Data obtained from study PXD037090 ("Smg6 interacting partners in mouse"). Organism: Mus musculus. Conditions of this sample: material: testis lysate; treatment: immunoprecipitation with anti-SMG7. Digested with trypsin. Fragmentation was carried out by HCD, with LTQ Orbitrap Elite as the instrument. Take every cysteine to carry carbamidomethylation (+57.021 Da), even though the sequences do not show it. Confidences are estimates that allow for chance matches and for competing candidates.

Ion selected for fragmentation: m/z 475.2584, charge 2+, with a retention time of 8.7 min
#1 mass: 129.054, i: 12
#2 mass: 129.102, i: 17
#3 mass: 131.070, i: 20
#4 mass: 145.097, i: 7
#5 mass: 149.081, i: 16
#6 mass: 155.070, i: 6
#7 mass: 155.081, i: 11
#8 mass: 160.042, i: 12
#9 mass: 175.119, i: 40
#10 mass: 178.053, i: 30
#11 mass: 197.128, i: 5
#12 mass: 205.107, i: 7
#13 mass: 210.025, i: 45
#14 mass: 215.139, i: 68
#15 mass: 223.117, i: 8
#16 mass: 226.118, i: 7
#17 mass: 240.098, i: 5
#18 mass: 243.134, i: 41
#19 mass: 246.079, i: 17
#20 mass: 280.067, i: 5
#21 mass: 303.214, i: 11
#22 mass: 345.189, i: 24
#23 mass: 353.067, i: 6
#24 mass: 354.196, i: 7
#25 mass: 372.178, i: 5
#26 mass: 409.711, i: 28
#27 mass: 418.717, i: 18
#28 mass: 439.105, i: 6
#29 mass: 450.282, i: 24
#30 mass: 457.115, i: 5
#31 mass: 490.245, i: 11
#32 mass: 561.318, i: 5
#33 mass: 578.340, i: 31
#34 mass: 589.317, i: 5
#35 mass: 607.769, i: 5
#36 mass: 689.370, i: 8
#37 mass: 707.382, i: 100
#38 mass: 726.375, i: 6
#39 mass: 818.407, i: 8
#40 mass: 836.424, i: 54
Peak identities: 175.119 y1 | 303.214 y2 | 450.282 y3 | 578.340 y4 | 707.382 y5 | 354.196 y5++ | 836.424 y6 | 418.717 y6++ | 243.134 b2 | 372.178 b3 | 561.318 y4-NH3 | 689.370 y5-H2O | 345.189 y5-H2O++ | 818.407 y6-H2O | 409.711 y6-H2O++ | 215.139 a2
Ranking:
1. LEEQFKR (confidence 99%)
Theoretical neutral mass: 948.5029 Da
Matched intensity: 63%
Bonds covered: 6 of 6
Source protein: Nonsense-mediated mRNA decay factor SMG7 (Smg7, Q5RJH6)
Location: 276-282
Species: Mus musculus
Observed mass: 948.502 Da
Order not shown by the fragments: none